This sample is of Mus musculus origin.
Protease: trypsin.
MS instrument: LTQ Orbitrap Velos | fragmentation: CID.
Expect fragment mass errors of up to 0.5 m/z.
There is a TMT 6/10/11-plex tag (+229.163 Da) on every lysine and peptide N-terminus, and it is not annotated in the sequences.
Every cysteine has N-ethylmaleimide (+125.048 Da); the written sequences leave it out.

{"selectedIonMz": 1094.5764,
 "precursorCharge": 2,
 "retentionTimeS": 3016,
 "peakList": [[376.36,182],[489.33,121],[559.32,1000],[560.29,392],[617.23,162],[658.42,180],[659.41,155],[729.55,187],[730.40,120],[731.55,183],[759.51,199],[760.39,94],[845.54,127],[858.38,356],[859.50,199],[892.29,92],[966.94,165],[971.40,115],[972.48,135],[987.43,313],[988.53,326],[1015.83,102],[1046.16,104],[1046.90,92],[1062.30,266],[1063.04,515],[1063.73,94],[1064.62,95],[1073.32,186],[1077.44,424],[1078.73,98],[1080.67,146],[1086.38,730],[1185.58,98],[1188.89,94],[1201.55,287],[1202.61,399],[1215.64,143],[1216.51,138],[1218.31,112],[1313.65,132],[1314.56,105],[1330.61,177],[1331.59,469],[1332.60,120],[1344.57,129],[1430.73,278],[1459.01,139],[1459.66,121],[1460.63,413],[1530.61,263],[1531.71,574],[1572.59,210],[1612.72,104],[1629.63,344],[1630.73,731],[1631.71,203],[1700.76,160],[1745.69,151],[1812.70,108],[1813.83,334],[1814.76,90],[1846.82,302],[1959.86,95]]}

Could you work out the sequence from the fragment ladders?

Given a precursor m/z of 1094.5764 and a charge of 2+, the neutral mass equals 2187.138 Da.

y ions, from the C-terminus, starting at water plus a proton (19.018):
y1 376.36: +357.34 = K(+229.16)
y2 489.33: +112.97 = L/I
y3 617.23: +127.90 = Q
y4 731.55: +114.32 = N
y5 845.54: +113.99 = N
y7 1201.55: +356.01 = a gap (could be C(+125.05) + Q, in either order)
y8 1330.61: +129.06 = E
y9 1459.66: +129.05 = E
y10 1530.61: +70.95 = A
y11 1629.63: +99.02 = V
Intact peptide (MH+) less the final y ion: 558.52 = a gap (could be C(+125.05) + T, after taking off the terminal +229.16, in either order)

b-ion series, N-terminus onward, starting at 1.007 (a proton):
b(n) 559.32: +558.31 = a gap (could be C(+125.05) + T, after taking off the terminal +229.16, in either order)
b(n) 658.42: +99.10 = V
b(n) 729.55: +71.13 = A
b(n) 858.38: +128.83 = E
b(n) 987.43: +129.05 = E
b(n) 1215.64: +228.21 = C(+125.05)
b(n) 1812.70: +597.06 = a stretch that the mass alone does not identify
Delta (MH+ - H2O - last b): 357.43 = K(+229.16)

Given the precursor mass, the b ion at 1215.64 and the y ion at 845.54 break bonds that are 127.97 apart: Q

From these steps alone: <gap 558.31>VAEECQNNQLK. L = Leu or Ile.

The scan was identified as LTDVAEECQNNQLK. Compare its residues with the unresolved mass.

Gap 558.31 -> (+229.16)-LTD (558.322)
Total: 2187.125 Da calculated, 2187.138 Da from the precursor.

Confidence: 99%
Peaks accounted for:
b3: 559.32
prec-NH3^2: 1086.38
b3 13C: 560.29
b6: 858.38
y11: 1629.63
b7: 987.43
y7: 1201.55
y10: 1530.61
b6 13C: 859.50
b5: 729.55
y4: 731.55
y1: 376.36
b4: 658.42
y8: 1330.61
y3: 617.23
b8: 1215.64
b8 13C: 1216.51
y8-NH3: 1313.65
y5: 845.54
y9: 1459.66
y2: 489.33
b13: 1812.70
y8-NH3 13C: 1314.56
y11-NH3: 1612.72